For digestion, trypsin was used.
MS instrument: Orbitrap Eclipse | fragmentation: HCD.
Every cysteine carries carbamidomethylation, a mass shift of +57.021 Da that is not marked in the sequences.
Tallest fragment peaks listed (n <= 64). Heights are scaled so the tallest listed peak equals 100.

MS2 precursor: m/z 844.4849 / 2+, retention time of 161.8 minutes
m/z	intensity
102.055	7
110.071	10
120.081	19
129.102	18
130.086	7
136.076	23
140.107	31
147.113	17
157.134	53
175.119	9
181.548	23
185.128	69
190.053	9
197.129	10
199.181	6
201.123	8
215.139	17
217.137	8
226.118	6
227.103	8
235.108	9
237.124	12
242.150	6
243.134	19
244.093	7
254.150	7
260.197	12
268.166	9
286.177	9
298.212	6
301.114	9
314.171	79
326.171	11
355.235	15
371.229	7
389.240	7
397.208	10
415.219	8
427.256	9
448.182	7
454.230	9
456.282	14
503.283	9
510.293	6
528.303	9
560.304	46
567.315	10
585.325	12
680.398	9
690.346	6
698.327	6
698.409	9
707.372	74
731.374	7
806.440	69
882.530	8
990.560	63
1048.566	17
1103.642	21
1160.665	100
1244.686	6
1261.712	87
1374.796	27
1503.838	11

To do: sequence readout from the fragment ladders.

Precursor neutral mass is 1686.955 Da (m/z 844.4849, charge state 2+).

y ions in order from the C-terminus, measured from water plus a proton (19.018):
y1 147.113: +128.095 = K
y2 260.197: +113.084 = L/I
y3 389.240: +129.043 = E
y4 503.283: +114.043 = N
y5 560.304: +57.021 = G
y6 707.372: +147.068 = F
y7 806.440: +99.068 = V
y ion 990.560: +184.120 = tentatively A + L/I, order unknown
y ion 1103.642: +113.082 = L/I
y ion 1160.665: +57.023 = G
y ion 1261.712: +101.047 = T
y ion 1374.796: +113.084 = L/I
y ion 1503.838: +129.042 = E
MH+ minus the last y ion: 184.12 = tentatively A + L/I, order unknown

b ladder from the N-terminus, baseline proton = 1.007:
b2 185.128: +184.121 = tentatively A + L/I, order unknown
b3 314.171: +129.043 = E
b4 427.256: +113.085 = L/I
b5 528.303: +101.047 = T
b6 585.325: +57.022 = G
b7 698.409: +113.084 = L/I
b ion 882.530: +184.121 = tentatively A + L/I, order unknown

Sequence with mass gaps: (184.121 Da)ELTGL(184.121 Da)VFGNELK. L stands for leucine or isoleucine, which have the same mass.

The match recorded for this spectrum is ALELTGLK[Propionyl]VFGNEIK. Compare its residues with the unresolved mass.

184.121 = AL (calculated 184.121)
184.121 = K[Propionyl] (calculated 184.121)
Calculated mass 1686.956 Da; observed 1686.955 Da.

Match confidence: 0.90
Ions assigned: 147.113 -> y1 | 260.197 -> y2 | 389.240 -> y3 | 503.283 -> y4 | 560.304 -> y5 | 707.372 -> y6 | 806.440 -> y7 | 990.560 -> y8 | 1103.642 -> y9 | 1160.665 -> y10 | 1261.712 -> y11 | 1374.796 -> y12 | 1503.838 -> y13 | 185.128 -> b2 | 314.171 -> b3 | 427.256 -> b4 | 528.303 -> b5 | 585.325 -> b6 | 698.409 -> b7 | 882.530 -> b8 | 129.102 -> y1-H2O | 130.086 -> y1-NH3 | 371.229 -> y3-H2O | 690.346 -> y6-NH3 | 1244.686 -> y11-NH3 | 510.293 -> b5-H2O | 567.315 -> b6-H2O | 680.398 -> b7-H2O | 157.134 -> a2 | 286.177 -> a3 | 197.129 -> int LT-H2O | 215.139 -> int LT | 243.134 -> int LE | 244.093 -> int NE | 298.212 -> int LK[Propionyl] | 301.114 -> int GNE | 355.235 -> int GLK[Propionyl] | 448.182 -> int FGNE | 456.282 -> int TGLK[Propionyl] | 102.055 -> immonium E | 120.081 -> immonium F